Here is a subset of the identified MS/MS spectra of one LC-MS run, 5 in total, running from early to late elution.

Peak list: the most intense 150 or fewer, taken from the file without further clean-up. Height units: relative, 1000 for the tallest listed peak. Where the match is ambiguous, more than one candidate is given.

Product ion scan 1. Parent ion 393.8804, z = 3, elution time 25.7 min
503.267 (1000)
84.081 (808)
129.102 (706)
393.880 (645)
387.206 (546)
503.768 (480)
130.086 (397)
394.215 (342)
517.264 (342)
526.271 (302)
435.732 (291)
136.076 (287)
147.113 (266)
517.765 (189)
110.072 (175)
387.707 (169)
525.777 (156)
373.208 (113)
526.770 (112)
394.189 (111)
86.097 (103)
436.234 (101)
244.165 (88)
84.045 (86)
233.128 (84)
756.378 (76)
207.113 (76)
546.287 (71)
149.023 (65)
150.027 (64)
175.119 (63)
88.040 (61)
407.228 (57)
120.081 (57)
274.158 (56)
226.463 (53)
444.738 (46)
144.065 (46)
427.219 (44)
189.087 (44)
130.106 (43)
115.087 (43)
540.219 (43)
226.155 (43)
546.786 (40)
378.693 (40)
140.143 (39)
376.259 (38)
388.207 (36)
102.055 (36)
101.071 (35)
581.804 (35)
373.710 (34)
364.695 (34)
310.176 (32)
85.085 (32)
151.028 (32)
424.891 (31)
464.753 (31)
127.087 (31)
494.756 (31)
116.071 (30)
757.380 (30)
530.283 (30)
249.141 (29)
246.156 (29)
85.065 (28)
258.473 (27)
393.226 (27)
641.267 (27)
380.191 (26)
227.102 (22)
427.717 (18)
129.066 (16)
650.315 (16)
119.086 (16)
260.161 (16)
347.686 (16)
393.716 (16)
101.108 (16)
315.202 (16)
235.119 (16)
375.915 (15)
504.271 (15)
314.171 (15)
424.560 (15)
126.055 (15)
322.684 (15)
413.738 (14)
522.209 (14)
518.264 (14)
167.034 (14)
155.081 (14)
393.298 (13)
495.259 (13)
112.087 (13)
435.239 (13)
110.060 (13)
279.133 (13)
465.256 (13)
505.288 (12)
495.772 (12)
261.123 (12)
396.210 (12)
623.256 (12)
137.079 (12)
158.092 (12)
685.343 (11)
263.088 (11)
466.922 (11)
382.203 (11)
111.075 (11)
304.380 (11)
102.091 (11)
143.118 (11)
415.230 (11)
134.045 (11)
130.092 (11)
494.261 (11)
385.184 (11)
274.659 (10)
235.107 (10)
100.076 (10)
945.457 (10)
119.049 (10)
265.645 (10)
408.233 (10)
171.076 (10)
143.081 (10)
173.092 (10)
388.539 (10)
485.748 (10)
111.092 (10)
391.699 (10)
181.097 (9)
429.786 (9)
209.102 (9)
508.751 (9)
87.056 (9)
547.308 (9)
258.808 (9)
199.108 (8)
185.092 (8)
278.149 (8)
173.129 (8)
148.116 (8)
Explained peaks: y1 +K = 147.113, y2 +Y = 310.176, y3 +P = 407.228, b2 +AY = 235.107, b4 +RR = 547.308, b4(2+) = 274.158, b5(2+) +P = 322.684, b6(2+) +E = 387.206, b7(2+) +P = 435.732, b8(2+) +Y = 517.264, y1-H2O = 129.102, y1-NH3 = 130.086, y4-H2O = 518.264, y7-NH3(2+) = 464.753, y8-NH3(2+) = 546.287, b4-NH3 = 530.283, b4-NH3(2+) = 265.645, b5-NH3(2+) = 314.171, b6-NH3 = 756.378, b6-NH3(2+) = 378.693, b7-NH3(2+) = 427.219, b8-NH3(2+) = 508.751, a2 = 207.113, precursor(3+) = 393.880, immonium E-H2O = 84.045, immonium K-NH3 = 84.081, immonium K = 101.108, immonium E = 102.055, immonium R-NH3 = 112.087, immonium Y = 136.076, immonium K-NH3 iso1 = 85.085, y1-H2O iso1 = 130.106, immonium Y iso1 = 137.079, y1 iso1 = 148.116, b4(2+) iso1 = 274.659, b6(2+) iso1 = 387.707, b6(2+) iso2 = 388.207, precursor(3+) iso1 = 394.215, y3 iso1 = 408.233, b7-NH3(2+) iso1 = 427.717, b7(2+) iso1 = 436.234, y7-NH3(2+) iso1 = 465.256, b8(2+) iso1 = 517.765, y8-NH3(2+) iso1 = 546.786, b6-NH3 iso1 = 757.380
Peptide: AYRRPEPYK
Chance of being right: 99%
Modified residues: none; Molecular formula: C54H82N16O14; Intensity explained: 57%; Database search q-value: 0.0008; Order not fixed by the main ion series: A1-Y2

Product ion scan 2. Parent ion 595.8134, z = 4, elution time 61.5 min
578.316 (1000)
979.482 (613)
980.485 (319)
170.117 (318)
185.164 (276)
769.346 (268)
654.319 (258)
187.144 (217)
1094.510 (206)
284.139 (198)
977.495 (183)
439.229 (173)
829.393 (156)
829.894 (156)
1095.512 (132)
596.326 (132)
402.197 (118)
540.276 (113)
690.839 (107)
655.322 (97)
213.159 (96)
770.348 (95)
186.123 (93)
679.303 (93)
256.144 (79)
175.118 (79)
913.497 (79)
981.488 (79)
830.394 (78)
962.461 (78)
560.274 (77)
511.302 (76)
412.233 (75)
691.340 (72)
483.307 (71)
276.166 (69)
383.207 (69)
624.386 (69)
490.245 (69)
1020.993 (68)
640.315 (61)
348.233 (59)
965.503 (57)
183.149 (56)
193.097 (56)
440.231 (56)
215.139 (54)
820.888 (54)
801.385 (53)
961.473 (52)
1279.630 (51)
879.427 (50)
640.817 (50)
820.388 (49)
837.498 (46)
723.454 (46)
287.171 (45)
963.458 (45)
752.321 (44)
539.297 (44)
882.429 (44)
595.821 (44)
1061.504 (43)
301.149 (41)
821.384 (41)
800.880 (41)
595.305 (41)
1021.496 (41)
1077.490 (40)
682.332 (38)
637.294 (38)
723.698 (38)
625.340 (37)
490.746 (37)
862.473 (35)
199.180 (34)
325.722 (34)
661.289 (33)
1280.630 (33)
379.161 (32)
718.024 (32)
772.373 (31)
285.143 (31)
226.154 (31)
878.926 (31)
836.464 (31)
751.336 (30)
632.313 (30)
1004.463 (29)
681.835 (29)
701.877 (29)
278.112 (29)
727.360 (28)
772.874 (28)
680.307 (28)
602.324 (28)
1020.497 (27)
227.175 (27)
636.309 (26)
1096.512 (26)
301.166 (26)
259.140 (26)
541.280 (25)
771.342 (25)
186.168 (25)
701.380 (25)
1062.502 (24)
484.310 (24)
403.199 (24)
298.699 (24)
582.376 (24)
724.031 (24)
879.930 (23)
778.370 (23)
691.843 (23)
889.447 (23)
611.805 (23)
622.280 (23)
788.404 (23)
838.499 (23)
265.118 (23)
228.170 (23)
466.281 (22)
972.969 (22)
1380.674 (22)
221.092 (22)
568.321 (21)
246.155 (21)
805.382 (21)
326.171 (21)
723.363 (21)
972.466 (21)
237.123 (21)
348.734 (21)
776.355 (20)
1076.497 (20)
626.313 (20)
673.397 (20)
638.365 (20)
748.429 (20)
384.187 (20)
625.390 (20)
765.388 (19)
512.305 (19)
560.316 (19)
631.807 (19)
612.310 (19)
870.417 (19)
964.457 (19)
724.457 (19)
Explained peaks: y7 = 882.429, y8 +P = 979.482, y8(2+) = 490.245, y9 +D = 1094.510, y10(2+) +K = 611.805, y11 +G = 1279.630, y11(2+) = 640.315, y12 +T = 1380.674, y12(2+) = 690.839, y13(2+) +Y = 772.373, y14(2+) +G = 800.880, y15(2+) +G = 829.393, y16(2+) +V = 878.926, y18(2+) +PW = 1020.497, y19(3+) +K = 723.363, b2 +LV = 213.159, b5 +KPW = 624.386, b6 +V = 723.454, b8 +GG = 837.498, b13(2+) = 701.380, y2-H2O = 228.170, y8-H2O = 961.473, y8-NH3 = 962.461, y9-H2O = 1076.497, y9-NH3 = 1077.490, y11-NH3(2+) = 631.807, y12-H2O(2+) = 681.835, y12-NH3(2+) = 682.332, y15-H2O(2+) = 820.388, y15-NH3(2+) = 820.888, y16-NH3(2+) = 870.417, b18-H2O(2+) = 977.495, a2 = 185.164, internal-GGY = 278.112, internal-TGK = 287.171, internal-GKD = 301.149, internal-GGYT = 379.161, internal-PWV = 383.207, internal-TGKD = 402.197, internal-KPW = 412.233, internal-VKPW = 511.302, a2 iso1 = 186.168, internal-TGKD iso1 = 403.199, y8(2+) iso1 = 490.746, internal-VKPW iso1 = 512.305, y10(2+) iso1 = 612.310, b5 iso1 = 625.390, y11(2+) iso1 = 640.817, y12(2+) iso1 = 691.340, y12(2+) iso2 = 691.843, b13(2+) iso1 = 701.877, y19(3+) iso1 = 723.698, y19(3+) iso2 = 724.031, b6 iso1 = 724.457, y13(2+) iso1 = 772.874, y14(2+) iso1 = 801.385, y15-NH3(2+) iso1 = 821.384, y15(2+) iso1 = 829.894, y15(2+) iso2 = 830.394, b8 iso1 = 838.499, y16(2+) iso1 = 879.427, y16(2+) iso2 = 879.930, y8-NH3 iso1 = 963.458, y8-NH3 iso2 = 964.457, y8 iso1 = 980.485, y8 iso2 = 981.488, y9 iso1 = 1095.512, y9 iso2 = 1096.512, y11 iso1 = 1280.630
Peptide: LVKPWVGGYTGKDPMDNIYVK
Chance of being right: 99%
Modified residues: none; Molecular formula: C111H170N26O30S; Intensity explained: 46%; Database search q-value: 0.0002; Order not fixed by the main ion series: L1-V2, P4-W5, M15-K21

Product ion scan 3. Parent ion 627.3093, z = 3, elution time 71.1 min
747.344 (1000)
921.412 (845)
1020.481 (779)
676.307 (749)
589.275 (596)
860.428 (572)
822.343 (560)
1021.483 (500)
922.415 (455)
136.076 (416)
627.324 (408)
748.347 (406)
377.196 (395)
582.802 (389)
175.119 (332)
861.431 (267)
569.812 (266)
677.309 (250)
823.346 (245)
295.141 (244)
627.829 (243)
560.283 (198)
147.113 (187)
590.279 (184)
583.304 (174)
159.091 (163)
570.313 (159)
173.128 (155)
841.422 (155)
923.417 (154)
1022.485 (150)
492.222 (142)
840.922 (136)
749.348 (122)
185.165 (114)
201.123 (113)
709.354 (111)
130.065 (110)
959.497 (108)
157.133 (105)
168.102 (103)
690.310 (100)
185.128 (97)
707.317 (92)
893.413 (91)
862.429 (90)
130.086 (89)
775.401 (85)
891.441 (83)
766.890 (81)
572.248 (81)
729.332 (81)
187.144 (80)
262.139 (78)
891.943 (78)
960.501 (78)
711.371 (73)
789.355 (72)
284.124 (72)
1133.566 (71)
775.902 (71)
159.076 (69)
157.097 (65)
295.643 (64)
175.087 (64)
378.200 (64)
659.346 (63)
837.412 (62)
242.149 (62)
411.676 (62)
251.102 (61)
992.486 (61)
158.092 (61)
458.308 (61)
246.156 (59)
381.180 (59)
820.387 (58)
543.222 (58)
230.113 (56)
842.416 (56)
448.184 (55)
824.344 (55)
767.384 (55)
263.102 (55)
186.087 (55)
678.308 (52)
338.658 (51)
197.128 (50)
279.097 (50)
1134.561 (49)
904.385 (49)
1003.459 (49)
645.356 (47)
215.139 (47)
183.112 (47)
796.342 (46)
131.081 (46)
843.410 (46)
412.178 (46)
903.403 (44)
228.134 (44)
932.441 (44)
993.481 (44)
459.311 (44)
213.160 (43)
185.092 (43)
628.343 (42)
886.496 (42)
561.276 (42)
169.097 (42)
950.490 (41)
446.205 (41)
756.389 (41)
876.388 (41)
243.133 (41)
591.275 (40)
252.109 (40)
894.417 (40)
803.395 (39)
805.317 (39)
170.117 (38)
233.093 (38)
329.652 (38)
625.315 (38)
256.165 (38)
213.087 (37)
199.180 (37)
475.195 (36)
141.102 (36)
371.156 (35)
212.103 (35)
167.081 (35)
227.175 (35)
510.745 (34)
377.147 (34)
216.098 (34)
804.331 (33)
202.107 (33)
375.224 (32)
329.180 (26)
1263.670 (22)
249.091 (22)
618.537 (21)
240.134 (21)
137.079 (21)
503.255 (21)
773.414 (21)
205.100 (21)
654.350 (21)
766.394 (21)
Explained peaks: y1 +R = 175.119, y3 +AM = 377.196, y4 +D = 492.222, y5 +P = 589.275, y5(2+) = 295.141, y6 +S = 676.307, y6(2+) = 338.658, y7 +A = 747.344, y8 +I = 860.428, y9 +V = 959.497, b4 = 446.205, b6 +NF = 707.317, b7 +D = 822.343, b7(2+) = 411.676, b8 +V = 921.412, b9 +V = 1020.481, b9(2+) = 510.745, b10 +I = 1133.566, y1-NH3 = 158.092, y4-NH3 = 475.195, y5-NH3 = 572.248, y6-H2O(2+) = 329.652, y7-H2O = 729.332, y8-H2O = 842.416, b2-NH3 = 169.097, b5-NH3 = 543.222, b7-H2O = 804.331, b7-NH3 = 805.317, b8-H2O = 903.403, b8-NH3 = 904.385, b9-NH3 = 1003.459, a8 = 893.413, a9 = 992.486, internal-AS-CO = 131.081, internal-SP-CO = 157.097, internal-IA-CO = 157.133, internal-AS = 159.076, internal-SP-H2O = 167.081, internal-SP = 185.092, internal-IA = 185.128, internal-VI-CO = 185.165, internal-PD = 213.087, internal-VI = 213.160, internal-FD = 263.102, internal-PDA = 284.124, internal-ASPD = 371.156, internal-NFD = 377.147, y5(2+) iso1 = 295.643, y3 iso1 = 378.200, b7(2+) iso1 = 412.178, y5 iso1 = 590.279, y6 iso1 = 677.309, y6 iso2 = 678.308, y7 iso1 = 748.347, y7 iso2 = 749.348, b7 iso1 = 823.346, b7 iso2 = 824.344, y8 iso1 = 861.431, y8 iso2 = 862.429, a8 iso1 = 894.417, b8 iso1 = 922.415, b8 iso2 = 923.417, y9 iso1 = 960.501, b9 iso1 = 1021.483, b9 iso2 = 1022.485, b10 iso1 = 1134.561
Peptide: KGEMNFDVVIASPDAMR
Chance of being right: 99%
Modified residues: none; Molecular formula: C80H130N22O26S2; Intensity explained: 63%; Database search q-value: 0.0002; Order not fixed by the main ion series: K1-M4, N5-F6, A15-M16

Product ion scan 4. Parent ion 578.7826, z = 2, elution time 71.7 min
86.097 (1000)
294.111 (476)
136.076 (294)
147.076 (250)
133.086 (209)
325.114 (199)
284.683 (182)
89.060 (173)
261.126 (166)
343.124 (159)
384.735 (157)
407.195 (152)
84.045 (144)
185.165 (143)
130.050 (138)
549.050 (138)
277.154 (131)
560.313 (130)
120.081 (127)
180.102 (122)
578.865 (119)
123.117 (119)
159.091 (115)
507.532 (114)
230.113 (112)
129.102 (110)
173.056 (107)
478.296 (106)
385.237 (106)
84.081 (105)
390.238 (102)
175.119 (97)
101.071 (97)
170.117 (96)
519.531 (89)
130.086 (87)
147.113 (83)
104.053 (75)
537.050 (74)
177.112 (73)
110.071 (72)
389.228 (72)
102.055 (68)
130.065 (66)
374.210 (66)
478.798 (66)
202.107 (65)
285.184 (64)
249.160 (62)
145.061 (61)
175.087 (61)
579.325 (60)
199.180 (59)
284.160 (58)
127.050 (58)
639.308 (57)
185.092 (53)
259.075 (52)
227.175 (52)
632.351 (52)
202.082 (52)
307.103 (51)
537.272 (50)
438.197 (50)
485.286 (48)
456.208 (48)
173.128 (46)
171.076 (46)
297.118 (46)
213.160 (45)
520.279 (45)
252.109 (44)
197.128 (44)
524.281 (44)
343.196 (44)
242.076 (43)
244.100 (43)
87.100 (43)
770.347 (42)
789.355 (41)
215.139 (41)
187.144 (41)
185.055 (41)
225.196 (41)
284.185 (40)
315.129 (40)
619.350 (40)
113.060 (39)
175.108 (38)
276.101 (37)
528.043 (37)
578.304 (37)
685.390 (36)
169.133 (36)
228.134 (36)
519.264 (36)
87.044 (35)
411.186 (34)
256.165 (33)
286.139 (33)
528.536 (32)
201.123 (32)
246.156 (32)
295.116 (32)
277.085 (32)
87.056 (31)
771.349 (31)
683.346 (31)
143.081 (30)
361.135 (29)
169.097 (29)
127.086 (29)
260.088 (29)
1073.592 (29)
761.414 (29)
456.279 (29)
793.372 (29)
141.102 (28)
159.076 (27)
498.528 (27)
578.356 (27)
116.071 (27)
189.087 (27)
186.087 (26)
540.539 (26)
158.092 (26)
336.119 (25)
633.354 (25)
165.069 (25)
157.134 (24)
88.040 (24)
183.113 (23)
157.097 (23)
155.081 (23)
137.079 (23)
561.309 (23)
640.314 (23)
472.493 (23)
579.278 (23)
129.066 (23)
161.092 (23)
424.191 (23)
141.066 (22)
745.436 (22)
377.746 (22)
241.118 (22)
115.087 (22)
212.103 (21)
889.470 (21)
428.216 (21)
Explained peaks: y1 +Q = 147.076, y2 +M[+15.9949] = 294.111, y3 +L = 407.195, y4 +L = 520.279, y5 +Y = 683.346, b2 +GD = 173.056, b3 +S = 260.088, b4 +T = 361.135, y1-H2O = 129.066, y1-NH3 = 130.050, y2-CH4SO = 230.113, y2-H2O = 276.101, y2-NH3 = 277.085, y3-CH4SO = 343.196, y4-CH4SO = 456.279, b3-H2O = 242.076, b4-H2O = 343.124, b5-H2O = 456.208, a2 = 145.061, internal-LLM[+15.9949] = 374.210, internal-IYL = 390.238, internal-YLLM[+15.9949] = 537.272, immonium Q-NH3 = 84.045, immonium L/I = 86.097, immonium D = 88.040, immonium Q = 101.071, immonium M = 104.053, immonium Y = 136.076, immonium L/I iso1 = 87.100, immonium Y iso1 = 137.079, y2 iso1 = 295.116
Peptide: GDSTIYLLM[+15.9949]Q
Chance of being right: 99%
Modified residues: oxidation on M9; Molecular formula: C50H81N11O18S; Intensity explained: 36%; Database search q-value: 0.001; Order not fixed by the main ion series: G1-D2

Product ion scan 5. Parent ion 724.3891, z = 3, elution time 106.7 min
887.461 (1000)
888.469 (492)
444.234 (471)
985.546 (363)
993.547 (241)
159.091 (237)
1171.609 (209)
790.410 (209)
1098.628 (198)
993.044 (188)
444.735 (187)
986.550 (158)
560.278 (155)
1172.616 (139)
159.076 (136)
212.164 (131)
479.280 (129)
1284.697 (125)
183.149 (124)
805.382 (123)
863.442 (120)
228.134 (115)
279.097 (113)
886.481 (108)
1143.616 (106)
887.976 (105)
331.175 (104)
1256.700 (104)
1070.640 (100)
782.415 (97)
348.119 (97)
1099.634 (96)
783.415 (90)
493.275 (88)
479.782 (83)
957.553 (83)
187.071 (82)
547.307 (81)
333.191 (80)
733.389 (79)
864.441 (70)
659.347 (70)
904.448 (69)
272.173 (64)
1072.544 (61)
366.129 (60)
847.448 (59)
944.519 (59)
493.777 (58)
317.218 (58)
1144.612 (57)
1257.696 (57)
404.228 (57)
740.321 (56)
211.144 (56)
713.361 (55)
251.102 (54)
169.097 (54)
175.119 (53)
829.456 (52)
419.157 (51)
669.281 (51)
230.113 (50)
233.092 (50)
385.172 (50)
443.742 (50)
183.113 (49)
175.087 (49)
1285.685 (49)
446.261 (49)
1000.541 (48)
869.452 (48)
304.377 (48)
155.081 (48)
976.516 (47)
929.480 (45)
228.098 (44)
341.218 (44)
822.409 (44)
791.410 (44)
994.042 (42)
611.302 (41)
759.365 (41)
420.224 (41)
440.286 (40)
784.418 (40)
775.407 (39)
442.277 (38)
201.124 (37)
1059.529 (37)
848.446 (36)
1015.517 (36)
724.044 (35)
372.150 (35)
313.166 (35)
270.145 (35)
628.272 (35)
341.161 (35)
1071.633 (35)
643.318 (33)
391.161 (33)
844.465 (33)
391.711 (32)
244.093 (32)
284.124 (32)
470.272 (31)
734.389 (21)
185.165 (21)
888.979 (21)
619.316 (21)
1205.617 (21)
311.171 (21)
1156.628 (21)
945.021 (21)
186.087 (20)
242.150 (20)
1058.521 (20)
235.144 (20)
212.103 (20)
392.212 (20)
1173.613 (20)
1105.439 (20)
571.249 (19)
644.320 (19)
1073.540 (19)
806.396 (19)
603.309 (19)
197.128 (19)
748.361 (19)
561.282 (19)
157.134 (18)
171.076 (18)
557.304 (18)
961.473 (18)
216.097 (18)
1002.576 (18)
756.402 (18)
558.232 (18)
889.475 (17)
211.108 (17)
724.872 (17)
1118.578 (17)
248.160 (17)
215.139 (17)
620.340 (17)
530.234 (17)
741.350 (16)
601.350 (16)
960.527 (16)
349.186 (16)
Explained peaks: y3 +GLK = 317.218, y4 +E = 446.261, y5 +T = 547.307, y6 +W = 733.389, y7 +G = 790.410, y8 +P = 887.461, y8(2+) = 444.234, y9 +I = 1000.541, y11 +GV = 1156.628, y15(2+) = 844.465, y16(2+) +S = 887.976, y17(2+) +L = 944.519, y18(2+) +P = 993.044, b2 +GE = 187.071, b3 +P = 284.124, b9 = 1015.517, b10 +G = 1072.544, b11 +V = 1171.609, b12 +I = 1284.697, b16(2+) = 863.442, y8-H2O = 869.452, a2 = 159.076, a11 = 1143.616, a12 = 1256.700, internal-PG = 155.081, internal-LS-H2O = 183.113, internal-PL-CO = 183.149, internal-LS = 201.124, internal-PL = 211.144, internal-PGW = 341.161, internal-PGWTE = 571.249, internal-PLSFR = 601.350, internal-PGWTEG = 628.272, immonium W = 159.091, y8(2+) iso1 = 444.735, y6 iso1 = 734.389, y7 iso1 = 791.410, y8 iso1 = 888.469, y8 iso2 = 889.475, y17(2+) iso1 = 945.021, y18(2+) iso1 = 993.547, y18(2+) iso2 = 994.042, b10 iso1 = 1073.540, a11 iso1 = 1144.612, b11 iso1 = 1172.616, b11 iso2 = 1173.613, a12 iso1 = 1257.696
Peptide: GEPLSFRLDGVIPGWTEGLK
Chance of being right: 99%
Modified residues: none; Molecular formula: C100H155N25O29; Intensity explained: 50%; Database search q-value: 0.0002; Order not fixed by the main ion series: G1-E2, F6-D9, G18-K20

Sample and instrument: Proteolysis was carried out with trypsin. Instrument and fragmentation method: Q Exactive HF, HCD.